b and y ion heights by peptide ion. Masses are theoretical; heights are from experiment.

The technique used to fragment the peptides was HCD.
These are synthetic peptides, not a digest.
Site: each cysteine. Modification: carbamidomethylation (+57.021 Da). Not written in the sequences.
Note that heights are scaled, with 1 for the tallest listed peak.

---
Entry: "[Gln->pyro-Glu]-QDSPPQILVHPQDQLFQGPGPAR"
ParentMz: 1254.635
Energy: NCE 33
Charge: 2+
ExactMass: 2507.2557
data:
  175.119: 0.060  # y1
  411.151: 0.130  # b4
  497.283: 0.080  # y5
  554.305: 0.160  # y6
  636.262: 0.290  # b6
  705.860: 0.060  # y13^2
  749.346: 0.390  # b7
  774.389: 0.170  # y14^2
  862.430: 0.210  # b8
  880.466: 0.050  # y16^2
  961.499: 0.060  # b9
  1070.574: 0.250  # y10
  1098.090: 0.100  # y20^2
  1141.606: 0.150  # y21^2
  1410.712: 1.000  # y13
  1438.696: 0.070  # b13
  1547.771: 0.480  # y14
  1646.840: 0.180  # y15
  1759.924: 0.140  # y16

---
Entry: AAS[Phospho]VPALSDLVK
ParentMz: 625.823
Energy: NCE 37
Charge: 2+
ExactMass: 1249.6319
data:
  143.081: 0.110  # b2
  147.113: 0.080  # y1
  246.181: 0.050  # y2
  310.080: 0.100  # b3
  359.265: 0.070  # y3
  421.753: 0.240  # y8^2
  474.292: 0.050  # y4
  561.324: 0.130  # y5
  674.408: 0.140  # y6
  745.445: 0.140  # y7
  842.498: 1.000  # y8
  941.567: 0.020  # y9

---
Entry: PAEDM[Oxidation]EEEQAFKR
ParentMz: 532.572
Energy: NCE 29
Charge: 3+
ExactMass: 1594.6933
data:
  169.097: 0.460  # b2
  175.119: 0.290  # y1
  225.645: 0.030  # y3^2
  261.163: 0.130  # y4^2
  298.140: 0.180  # b3
  303.214: 0.170  # y2
  325.193: 0.170  # y5^2
  389.714: 0.180  # y6^2
  413.167: 0.250  # b4
  450.282: 0.500  # y3
  454.235: 0.140  # y7^2
  518.757: 0.030  # y8^2
  521.319: 0.760  # y4
  560.202: 0.190  # b5
  592.274: 0.410  # y9^2
  649.378: 0.580  # y5
  649.788: 0.370  # y10^2
  689.245: 0.390  # b6
  714.309: 0.660  # y11^2
  749.828: 1.000  # y12^2
  778.421: 0.420  # y6
  818.287: 0.310  # b7
  907.463: 0.170  # y7
  947.330: 0.150  # b8
  1036.506: 0.100  # y8
  1075.388: 0.020  # b9

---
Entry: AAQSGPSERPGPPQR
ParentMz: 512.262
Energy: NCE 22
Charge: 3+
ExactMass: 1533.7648
data:
  143.081: 0.030  # b2
  271.140: 0.030  # b3
  358.172: 0.020  # b4
  415.194: 0.020  # b5
  512.270: 1.000  # y9^2
  560.797: 0.100  # y10^2
  589.307: 0.130  # y11^2
  632.823: 0.270  # y12^2
  696.853: 0.080  # y13^2

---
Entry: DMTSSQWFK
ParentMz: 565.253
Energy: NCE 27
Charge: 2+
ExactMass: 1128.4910
data:
  147.113: 0.110  # y1
  247.075: 0.330  # b2
  294.181: 0.100  # y2
  348.122: 0.110  # b3
  442.219: 0.060  # y7^2
  480.261: 0.080  # y3
  608.319: 0.040  # y4
  695.351: 0.220  # y5
  782.383: 0.550  # y6
  836.324: 0.010  # b7
  883.431: 1.000  # y7

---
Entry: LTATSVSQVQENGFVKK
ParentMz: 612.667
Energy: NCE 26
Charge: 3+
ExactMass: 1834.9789
data:
  147.113: 0.020  # y1
  215.139: 0.170  # b2
  275.208: 0.020  # y2
  374.276: 0.010  # y3
  387.224: 0.020  # b4
  524.793: 0.010  # y9^2
  578.366: 0.010  # y5
  588.822: 0.020  # y10^2
  632.338: 0.100  # y11^2
  681.872: 0.080  # y12^2
  692.409: 0.020  # y6
  725.388: 0.230  # y13^2
  775.912: 0.330  # y14^2
  811.431: 1.000  # y15^2
  821.452: 0.040  # y7
  861.955: 0.400  # y16^2
  949.510: 0.070  # y8
  1048.579: 0.040  # y9
  1176.637: 0.020  # y10
  1263.669: 0.050  # y11

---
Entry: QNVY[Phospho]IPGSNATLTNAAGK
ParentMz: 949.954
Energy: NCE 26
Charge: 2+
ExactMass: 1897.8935
data:
  204.134: 0.030  # y2
  243.109: 0.060  # b2
  275.171: 0.030  # y3
  342.177: 0.070  # b3
  346.208: 0.020  # y4
  460.251: 0.020  # y5
  561.299: 0.060  # y6
  585.207: 0.100  # b4
  601.312: 0.090  # y13^2
  657.854: 0.030  # y14^2
  674.383: 0.020  # y7
  698.291: 0.200  # b5
  775.431: 0.020  # y8
  846.468: 0.020  # y9
  960.511: 0.020  # y10
  1047.543: 0.020  # y11
  1104.564: 0.040  # y12
  1201.617: 1.000  # y13
  1314.701: 0.090  # y14
  1557.731: 0.070  # y15
  1656.799: 0.020  # y16

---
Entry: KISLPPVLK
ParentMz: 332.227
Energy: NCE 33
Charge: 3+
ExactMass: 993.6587
data:
  147.113: 0.734  # y1
  242.186: 0.378  # b2
  260.197: 1.000  # y2
  277.189: 0.122  # y5^2
  329.218: 0.256  # b3
  359.265: 0.156  # y3
  442.302: 0.533  # b4
  456.318: 0.722  # y4
  553.371: 0.200  # y5